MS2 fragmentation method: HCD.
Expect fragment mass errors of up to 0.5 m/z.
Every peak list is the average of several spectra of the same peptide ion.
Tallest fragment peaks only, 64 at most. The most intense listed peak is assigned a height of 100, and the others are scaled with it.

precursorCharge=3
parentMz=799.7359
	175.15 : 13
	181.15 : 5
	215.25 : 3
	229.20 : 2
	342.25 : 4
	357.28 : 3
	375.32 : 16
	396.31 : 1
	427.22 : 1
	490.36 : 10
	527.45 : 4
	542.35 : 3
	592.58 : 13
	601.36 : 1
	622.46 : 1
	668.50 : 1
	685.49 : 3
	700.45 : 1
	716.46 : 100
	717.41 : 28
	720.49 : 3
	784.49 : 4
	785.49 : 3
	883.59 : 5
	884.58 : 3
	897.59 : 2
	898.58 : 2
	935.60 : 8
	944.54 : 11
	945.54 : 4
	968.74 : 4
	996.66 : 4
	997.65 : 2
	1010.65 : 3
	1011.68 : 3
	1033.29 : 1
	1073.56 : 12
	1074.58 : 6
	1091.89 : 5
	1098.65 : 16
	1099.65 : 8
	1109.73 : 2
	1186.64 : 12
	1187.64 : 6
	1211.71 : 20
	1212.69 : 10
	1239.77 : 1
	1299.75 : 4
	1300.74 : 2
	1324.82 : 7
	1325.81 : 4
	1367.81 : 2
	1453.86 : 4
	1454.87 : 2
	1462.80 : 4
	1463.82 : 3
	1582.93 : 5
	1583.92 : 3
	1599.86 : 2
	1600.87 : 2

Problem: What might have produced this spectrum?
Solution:
#1 SQVEQLLHYILEEVPEDAER (0.99)

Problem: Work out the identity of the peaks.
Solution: y1 at 175.15, y3 at 375.32, y4 at 490.36, y6 at 716.46, y8 at 944.54, y9 at 1073.56, y10 at 1186.64, y11 at 1299.75, y12 at 1462.80, y13 at 1599.86, y18²⁺ at 1091.89, b6 at 685.49, b8 at 935.60, b9 at 1098.65, b10 at 1211.71, b11 at 1324.82, b12 at 1453.86, b13 at 1582.93, y3-H2O at 357.28, y16-H2O²⁺ at 968.74, y6+i at 717.41, y9+i at 1074.58, b9+i at 1099.65, y10+i at 1187.64, b10+i at 1212.69, y11+i at 1300.74, b11+i at 1325.81, b12+i at 1454.87, y12+i at 1463.82, b13+i at 1583.92, y13+i at 1600.87

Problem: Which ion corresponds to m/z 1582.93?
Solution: Peak at m/z 1582.93, assigned b13: the first 13 residues (SQVEQLLHYILEE), charge 1+.

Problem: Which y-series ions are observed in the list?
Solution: y1, y3, y4, y6, y8, y9, y10, y11, y12, y13 and y18.